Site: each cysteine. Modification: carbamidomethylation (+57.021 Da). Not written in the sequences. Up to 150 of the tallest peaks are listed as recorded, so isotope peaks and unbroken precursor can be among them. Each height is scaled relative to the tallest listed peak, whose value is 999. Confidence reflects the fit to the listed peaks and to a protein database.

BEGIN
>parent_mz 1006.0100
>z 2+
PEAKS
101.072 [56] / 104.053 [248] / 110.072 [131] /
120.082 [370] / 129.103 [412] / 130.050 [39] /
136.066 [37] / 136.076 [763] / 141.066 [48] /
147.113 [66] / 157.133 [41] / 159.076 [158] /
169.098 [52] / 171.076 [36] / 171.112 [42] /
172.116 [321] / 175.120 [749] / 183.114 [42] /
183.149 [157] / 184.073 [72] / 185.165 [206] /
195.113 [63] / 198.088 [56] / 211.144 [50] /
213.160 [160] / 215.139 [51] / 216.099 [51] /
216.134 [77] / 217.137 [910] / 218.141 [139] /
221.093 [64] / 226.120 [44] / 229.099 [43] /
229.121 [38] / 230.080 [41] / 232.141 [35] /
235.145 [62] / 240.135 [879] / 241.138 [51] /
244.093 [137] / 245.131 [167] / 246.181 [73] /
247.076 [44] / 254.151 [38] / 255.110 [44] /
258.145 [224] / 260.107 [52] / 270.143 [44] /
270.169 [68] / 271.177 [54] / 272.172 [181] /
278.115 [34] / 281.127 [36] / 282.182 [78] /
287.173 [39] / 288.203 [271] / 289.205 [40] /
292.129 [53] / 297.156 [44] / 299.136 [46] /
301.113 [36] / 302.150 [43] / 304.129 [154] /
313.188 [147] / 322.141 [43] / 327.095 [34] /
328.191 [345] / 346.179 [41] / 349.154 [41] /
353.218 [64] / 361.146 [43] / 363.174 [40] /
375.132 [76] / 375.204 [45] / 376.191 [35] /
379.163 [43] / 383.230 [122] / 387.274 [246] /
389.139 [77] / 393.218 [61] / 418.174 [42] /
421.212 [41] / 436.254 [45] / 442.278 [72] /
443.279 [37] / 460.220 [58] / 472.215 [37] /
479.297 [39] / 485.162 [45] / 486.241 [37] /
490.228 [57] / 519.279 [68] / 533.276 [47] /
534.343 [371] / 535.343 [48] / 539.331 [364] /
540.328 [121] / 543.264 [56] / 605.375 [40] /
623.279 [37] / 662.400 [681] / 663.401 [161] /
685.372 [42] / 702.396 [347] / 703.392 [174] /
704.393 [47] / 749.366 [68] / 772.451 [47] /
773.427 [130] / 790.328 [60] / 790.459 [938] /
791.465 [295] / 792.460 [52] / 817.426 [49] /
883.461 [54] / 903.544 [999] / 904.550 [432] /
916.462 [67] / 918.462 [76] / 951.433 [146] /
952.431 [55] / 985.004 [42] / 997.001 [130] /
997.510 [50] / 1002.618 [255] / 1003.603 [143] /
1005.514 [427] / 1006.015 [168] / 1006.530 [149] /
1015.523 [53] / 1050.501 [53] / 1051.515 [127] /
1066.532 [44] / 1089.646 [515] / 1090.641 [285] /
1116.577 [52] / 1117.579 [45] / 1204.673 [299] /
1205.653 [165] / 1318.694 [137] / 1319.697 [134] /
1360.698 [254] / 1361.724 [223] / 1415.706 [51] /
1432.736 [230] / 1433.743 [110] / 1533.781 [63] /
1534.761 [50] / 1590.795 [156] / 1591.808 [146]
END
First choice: ASVYGTNNDSVIQGAFVIR, probability 99%
Modifications: none; Calculated monoisotopic mass: 2010.0171 Da; Mass error: -5.8 ppm; Matched intensity: 55%; Bonds covered: 17 of 18; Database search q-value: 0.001; Source protein: Elongation factor 1-gamma (NCU03826, Q7S7R7); Protein positions: 331-349; Species: Neurospora crassa; Termini: one end was not made by the enzyme; Order not shown by the fragments: A1-S2
Matched peaks:
101.072,imm(Q)
120.082,imm(F)
136.076,imm(Y)
141.066,b2-H2O
159.076,b2
175.120,y1
185.165,int VI-CO
198.088,int TN-H2O
213.160,int VI
216.099,int TN
221.093,int YG
230.080,int ND
240.135,b3-H2O
241.138,b3-H2O M+1
258.145,b3
271.177,y2-NH3
288.203,y2
289.205,y2 M+1
304.129,int YGT-H2O
322.141,int YGT
375.204,int GAFV
387.274,y3
421.212,b4
460.220,b5-H2O
534.343,y4
535.343,y4 M+1
605.375,y5
662.400,y6
663.401,y6 M+1
773.427,y7-NH3
790.328,b8-NH3
790.459,y7
791.465,y7 M+1
903.544,y8
904.550,y8 M+1
918.462,y17-NH3^2
997.001,parent-H2O^2
997.510,parent-H2O^2 M+1
1002.618,y9
1006.015,parent^2
1089.646,y10
1090.641,y10 M+1
1204.673,y11
1318.694,y12
1319.697,y12 M+1
1415.706,y13-NH3
1432.736,y13
1433.743,y13 M+1
1533.781,y14
1590.795,y15
1591.808,y15 M+1

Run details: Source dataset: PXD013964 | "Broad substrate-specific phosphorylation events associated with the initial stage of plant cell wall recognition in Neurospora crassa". The biological material was derived from Neurospora crassa. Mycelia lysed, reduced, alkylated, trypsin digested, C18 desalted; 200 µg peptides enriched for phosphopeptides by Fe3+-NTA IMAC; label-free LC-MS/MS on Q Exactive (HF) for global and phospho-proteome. Sample conditions: strain: FGSC 2489; genotype: wild type; medium: Vogel's salts, pre-grown on 2% sucrose; treatment: D-xylose; dose: 2 mM; time: 2 minute. Protease for the digest: trypsin.